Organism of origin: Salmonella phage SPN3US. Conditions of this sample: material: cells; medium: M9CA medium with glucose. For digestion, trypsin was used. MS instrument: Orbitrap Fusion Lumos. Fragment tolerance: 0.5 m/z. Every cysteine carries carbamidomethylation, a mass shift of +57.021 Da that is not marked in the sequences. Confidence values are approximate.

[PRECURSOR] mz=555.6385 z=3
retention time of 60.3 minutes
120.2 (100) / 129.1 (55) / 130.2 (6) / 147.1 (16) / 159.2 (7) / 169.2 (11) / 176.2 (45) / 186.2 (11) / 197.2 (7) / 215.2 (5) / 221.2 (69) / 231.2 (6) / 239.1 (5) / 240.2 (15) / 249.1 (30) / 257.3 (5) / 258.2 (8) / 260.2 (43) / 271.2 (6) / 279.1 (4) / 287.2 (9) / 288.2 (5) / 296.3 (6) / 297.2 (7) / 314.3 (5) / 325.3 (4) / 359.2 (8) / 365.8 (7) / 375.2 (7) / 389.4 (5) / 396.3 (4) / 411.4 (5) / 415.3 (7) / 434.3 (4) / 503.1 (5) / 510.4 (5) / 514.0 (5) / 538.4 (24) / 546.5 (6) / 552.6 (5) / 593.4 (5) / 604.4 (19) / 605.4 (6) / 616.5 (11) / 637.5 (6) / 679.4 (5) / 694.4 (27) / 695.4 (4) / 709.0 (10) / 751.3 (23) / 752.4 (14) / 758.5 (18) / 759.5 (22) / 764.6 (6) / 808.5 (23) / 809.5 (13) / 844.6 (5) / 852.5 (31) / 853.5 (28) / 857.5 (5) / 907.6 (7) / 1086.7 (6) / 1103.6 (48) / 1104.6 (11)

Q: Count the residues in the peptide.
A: The peptide is 15 residues long.

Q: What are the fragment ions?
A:
147.1 y1 +K
260.2 y2 +L
375.2 y3 +D
538.4 y4 +Y
694.4 y6 +GV
808.5 y7 +N
907.6 y8 +V
1103.6 y10 +PV
616.5 y11²⁺ +K
709.0 y13²⁺ +GQ
759.5 y14²⁺ +T
249.1 b2 +FT
434.3 b4 +GQ
758.5 b7 +KPV
857.5 b8 +V
129.1 y1-H2O
1086.7 y10-NH3
221.2 a2
120.2 immonium F
695.4 y6+i
809.5 y7+i
1104.6 y10+i

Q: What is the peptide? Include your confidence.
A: FTGQKPVVNGVYDLK
P(correct): 0.99

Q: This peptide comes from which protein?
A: Uncharacterized protein (SPN3US_0022, G5DEB5), residues 274 to 288.

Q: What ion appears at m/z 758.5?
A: The peak at m/z 758.5 is b7: the first 7 residues (FTGQKPV), charge 1+.